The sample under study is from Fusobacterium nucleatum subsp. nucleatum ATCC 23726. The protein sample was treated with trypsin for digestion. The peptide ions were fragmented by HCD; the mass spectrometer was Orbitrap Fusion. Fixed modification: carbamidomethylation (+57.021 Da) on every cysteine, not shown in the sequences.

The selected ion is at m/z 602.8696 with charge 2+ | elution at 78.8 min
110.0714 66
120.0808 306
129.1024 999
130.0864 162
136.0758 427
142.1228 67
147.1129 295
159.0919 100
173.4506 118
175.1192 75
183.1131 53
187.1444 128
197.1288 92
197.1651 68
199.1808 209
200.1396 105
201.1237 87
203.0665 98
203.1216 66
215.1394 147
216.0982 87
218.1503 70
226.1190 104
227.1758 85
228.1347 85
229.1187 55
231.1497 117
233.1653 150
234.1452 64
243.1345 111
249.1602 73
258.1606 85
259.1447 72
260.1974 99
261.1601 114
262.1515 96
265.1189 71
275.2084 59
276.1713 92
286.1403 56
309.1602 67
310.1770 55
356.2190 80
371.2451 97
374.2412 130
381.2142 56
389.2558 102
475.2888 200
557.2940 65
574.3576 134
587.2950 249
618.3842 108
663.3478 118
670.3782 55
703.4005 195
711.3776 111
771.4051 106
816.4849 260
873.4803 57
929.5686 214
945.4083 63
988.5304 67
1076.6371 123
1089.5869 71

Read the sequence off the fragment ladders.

The precursor, m/z 602.8696 with charge state 2+, has neutral mass 1203.725 Da.

y ladder (C-terminus first), start = water + proton (19.018):
y1 147.1129: +128.0951 = K
y2 260.1974: +113.0845 = L/I
y3 374.2412: +114.0438 = N
y4 475.2888: +101.0476 = T
y5 574.3576: +99.0688 = V
y6 703.4005: +129.0429 = E
y7 816.4849: +113.0844 = L/I
y8 929.5686: +113.0837 = L/I
y9 1076.6371: +147.0685 = F
MH+ exceeds the last y ion by 128.09, corresponding to K

b ladder from the N-terminus, baseline proton = 1.007:
b2 276.1713: +275.1640 = a gap consistent with F + K
b3 389.2558: +113.0845 = L/I

The peptide in the match is KFIIEVTNIK, at 1203.723 Da by calculation. The mass differences alone cannot distinguish L from I.

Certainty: 99%
Identified fragments:
  120.0808 Imm-F
  129.1024 y(1)-H2O
  130.0864 y(1)-NH3
  147.1129 y(1)
  258.1606 b(2)-H2O
  259.1447 b(2)-NH3
  260.1974 y(2)
  276.1713 b(2)
  356.2190 IIE internal
  371.2451 b(3)-H2O
  374.2412 y(3)
  389.2558 b(3)
  475.2888 y(4)
  574.3576 y(5)
  703.4005 y(6)
  816.4849 y(7)
  929.5686 y(8)
  1076.6371 y(9)